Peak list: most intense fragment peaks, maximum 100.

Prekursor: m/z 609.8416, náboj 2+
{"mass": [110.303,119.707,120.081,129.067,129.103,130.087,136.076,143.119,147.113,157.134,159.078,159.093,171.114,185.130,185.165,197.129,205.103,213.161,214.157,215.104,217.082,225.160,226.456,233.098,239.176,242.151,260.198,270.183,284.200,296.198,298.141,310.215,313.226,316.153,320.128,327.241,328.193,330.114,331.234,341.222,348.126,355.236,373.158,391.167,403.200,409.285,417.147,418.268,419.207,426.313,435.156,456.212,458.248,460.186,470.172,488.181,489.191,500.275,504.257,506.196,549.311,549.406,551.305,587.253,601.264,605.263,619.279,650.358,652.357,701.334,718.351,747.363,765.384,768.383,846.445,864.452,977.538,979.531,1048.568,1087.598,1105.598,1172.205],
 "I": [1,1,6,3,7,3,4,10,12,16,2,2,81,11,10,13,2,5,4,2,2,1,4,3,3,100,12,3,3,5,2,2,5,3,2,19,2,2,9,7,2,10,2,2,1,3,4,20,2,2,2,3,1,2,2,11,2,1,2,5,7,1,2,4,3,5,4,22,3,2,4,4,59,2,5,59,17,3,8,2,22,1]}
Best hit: LGALVDTMSALK, probability 0.99
Mods: none | Molecular formula: C53H95N13O17S | Calculated monoisotopic mass: 1217.6690 Da | Error: -0.3 ppm | Share of listed intensity explained: 82% | Bonds covered: 11 of 11 | Stretches of unproven order: none
Labelled peaks: [(129.067, "internal GA"), (129.103, "y1-H2O+"), (130.087, "y1-NH3+"), (143.119, "a2+"), (147.113, "y1+"), (157.134, "internal AL-CO"), (159.078, "internal SA"), (171.114, "b2+"), (185.130, "internal AL"), (185.165, "internal LV-CO"), (205.103, "internal TM-CO"), (213.161, "internal LV"), (214.157, "a3+"), (215.104, "internal VD"), (217.082, "internal DT"), (233.098, "internal TM"), (242.151, "b3+"), (260.198, "y2+"), (284.200, "internal ALV"), (298.141, "internal VDT-H2O"), (313.226, "y3-H2O+"), (316.153, "internal VDT"), (320.128, "internal TMS"), (327.241, "a4+"), (330.114, "internal DTM-H2O"), (331.234, "y3+"), (341.222, "internal GALV"), (348.126, "internal DTM"), (355.236, "b4+"), (391.167, "internal TMSA"), (403.200, "internal MSAL"), (418.268, "y4+"), (435.156, "internal DTMS"), (549.311, "y5+"), (650.358, "y6+"), (765.384, "y7+"), (846.445, "y8-H2O+"), (864.452, "y8+"), (977.538, "y9+"), (1048.568, "y10+"), (1105.598, "y11+")]

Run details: The protein sample was treated with trypsin for digestion. Fragmentation mode: HCD.